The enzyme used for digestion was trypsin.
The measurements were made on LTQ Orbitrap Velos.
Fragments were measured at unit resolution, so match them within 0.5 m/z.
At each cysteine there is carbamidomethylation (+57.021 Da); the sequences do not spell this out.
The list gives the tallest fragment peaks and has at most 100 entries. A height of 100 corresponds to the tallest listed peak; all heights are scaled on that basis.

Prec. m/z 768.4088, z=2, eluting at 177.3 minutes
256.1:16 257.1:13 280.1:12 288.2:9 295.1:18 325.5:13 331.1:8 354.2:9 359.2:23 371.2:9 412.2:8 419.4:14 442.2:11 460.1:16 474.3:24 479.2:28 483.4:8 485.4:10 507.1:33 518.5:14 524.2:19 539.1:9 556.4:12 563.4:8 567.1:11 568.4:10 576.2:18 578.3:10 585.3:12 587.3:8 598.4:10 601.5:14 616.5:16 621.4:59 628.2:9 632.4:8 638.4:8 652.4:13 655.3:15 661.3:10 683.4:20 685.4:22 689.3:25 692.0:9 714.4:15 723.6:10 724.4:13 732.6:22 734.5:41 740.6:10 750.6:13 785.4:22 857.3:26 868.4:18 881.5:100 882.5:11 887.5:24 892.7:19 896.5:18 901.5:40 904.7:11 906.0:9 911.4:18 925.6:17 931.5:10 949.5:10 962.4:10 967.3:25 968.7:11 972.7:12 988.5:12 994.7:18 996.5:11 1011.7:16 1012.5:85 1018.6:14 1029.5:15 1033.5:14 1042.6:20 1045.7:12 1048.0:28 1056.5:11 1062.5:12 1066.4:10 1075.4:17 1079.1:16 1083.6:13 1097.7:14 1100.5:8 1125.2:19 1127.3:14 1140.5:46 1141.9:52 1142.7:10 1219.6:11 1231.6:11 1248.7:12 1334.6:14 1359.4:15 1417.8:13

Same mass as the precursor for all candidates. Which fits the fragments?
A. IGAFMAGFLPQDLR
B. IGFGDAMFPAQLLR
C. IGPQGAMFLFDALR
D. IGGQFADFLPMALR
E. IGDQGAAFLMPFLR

Selected: C, IGPQGAMFLFDALR.

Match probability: 0.99
Matched peaks:
y2: 288.2
y3: 359.2
y4: 474.3
y8²⁺ or b6-NH3: 507.1
b6: 524.2
y5: 621.4
b7: 655.3
y12²⁺: 683.4
y6: 734.5
y7: 881.5
y7 M+1: 882.5
y8: 1012.5
b10: 1062.5
y9: 1083.6
y10: 1140.5
b12: 1248.7